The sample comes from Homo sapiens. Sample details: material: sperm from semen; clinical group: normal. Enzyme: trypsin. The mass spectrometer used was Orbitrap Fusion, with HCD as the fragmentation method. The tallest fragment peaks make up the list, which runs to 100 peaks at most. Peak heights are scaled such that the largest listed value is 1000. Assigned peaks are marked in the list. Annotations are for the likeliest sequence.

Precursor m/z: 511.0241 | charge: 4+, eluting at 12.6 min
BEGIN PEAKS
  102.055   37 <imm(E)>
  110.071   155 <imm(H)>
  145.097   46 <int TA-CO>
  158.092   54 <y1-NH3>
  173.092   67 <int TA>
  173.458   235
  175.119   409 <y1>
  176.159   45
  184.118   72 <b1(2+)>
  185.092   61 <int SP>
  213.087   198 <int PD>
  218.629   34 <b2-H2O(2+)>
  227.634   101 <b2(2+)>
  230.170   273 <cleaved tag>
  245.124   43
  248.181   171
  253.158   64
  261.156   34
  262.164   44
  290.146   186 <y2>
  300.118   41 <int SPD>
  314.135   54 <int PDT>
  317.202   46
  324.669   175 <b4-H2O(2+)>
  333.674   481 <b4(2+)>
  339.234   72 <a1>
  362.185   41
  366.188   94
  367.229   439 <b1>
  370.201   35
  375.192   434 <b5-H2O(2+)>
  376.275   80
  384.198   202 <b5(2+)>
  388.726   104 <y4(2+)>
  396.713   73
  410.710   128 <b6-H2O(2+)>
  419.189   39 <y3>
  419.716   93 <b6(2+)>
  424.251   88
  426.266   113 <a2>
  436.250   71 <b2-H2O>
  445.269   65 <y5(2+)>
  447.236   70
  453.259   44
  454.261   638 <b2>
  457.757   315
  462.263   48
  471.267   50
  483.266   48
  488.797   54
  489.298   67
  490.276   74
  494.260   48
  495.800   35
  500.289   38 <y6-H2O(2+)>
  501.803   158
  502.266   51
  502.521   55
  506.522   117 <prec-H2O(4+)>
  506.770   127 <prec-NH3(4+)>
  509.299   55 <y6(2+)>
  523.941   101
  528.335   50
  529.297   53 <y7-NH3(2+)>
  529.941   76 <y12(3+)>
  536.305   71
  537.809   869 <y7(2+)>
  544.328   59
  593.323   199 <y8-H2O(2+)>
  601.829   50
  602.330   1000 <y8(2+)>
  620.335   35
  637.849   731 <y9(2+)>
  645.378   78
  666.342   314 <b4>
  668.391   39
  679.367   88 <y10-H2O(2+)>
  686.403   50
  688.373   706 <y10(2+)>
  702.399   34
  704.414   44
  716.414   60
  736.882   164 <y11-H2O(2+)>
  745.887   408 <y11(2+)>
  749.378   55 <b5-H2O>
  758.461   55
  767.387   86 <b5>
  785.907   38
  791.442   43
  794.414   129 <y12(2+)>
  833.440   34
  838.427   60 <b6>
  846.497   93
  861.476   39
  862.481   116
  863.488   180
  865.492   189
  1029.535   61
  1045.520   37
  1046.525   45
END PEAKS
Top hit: [+229.1629]-HSPDTAEGQLK[+229.1629]EDR [secure, 99%]
Modifications: a TMT 6/10/11-plex tag on the N-terminus and a TMT 6/10/11-plex tag on K11
Molecular formula: C80[13C]8H143N23[15N]2O30
Precursor error: +1.5 ppm
Backbone bonds with an ion: 13 of 13
Organism: Homo sapiens
Neutral mass: 2040.067 Da